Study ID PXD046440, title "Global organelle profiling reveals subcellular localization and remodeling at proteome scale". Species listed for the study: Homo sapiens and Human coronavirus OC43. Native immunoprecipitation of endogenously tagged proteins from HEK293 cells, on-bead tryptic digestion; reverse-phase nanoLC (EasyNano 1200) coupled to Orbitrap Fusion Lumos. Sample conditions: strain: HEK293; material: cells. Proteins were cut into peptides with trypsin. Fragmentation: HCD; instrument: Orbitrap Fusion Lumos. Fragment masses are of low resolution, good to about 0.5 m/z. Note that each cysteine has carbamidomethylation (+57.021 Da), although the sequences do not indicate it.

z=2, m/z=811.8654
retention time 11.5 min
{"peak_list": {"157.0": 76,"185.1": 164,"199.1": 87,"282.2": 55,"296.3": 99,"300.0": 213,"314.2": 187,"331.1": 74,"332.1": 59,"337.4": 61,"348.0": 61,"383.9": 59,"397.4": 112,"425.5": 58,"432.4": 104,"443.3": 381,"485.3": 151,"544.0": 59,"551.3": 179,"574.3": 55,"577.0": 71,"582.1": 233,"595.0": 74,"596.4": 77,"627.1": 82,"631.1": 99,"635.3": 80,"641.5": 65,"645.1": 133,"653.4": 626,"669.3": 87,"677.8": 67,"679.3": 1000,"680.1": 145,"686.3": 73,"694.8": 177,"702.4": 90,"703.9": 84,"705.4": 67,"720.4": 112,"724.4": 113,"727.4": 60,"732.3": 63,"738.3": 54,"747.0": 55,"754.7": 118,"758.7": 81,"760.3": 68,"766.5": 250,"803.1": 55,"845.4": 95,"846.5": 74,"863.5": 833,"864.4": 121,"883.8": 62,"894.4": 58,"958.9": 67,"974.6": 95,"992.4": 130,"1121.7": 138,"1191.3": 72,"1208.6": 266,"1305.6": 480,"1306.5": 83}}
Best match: ESTPSEEPSPPHNSK (confidence 99%)
Calculated monoisotopic mass: 1621.7220 Da
Explained intensity: 58%
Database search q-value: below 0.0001
Species: Homo sapiens
Peak labels: y3 at 348.0, y4 at 485.3, y5 at 582.1, y6 at 679.3, y7 at 766.5, y7++ at 383.9, y8 at 863.5, y8++ at 432.4, y9 at 992.4, y10 at 1121.7, y11 at 1208.6, y12 at 1305.6, y12++ at 653.4, y13++ at 703.9, b6 at 631.1, b7 at 760.3, y3-NH3 at 331.1, y8-H2O at 845.4, b2-H2O at 199.1, b3-H2O at 300.0, a7 at 732.3, parent-H2O++ at 803.1, y8 iso1 at 864.4, y12 iso1 at 1306.5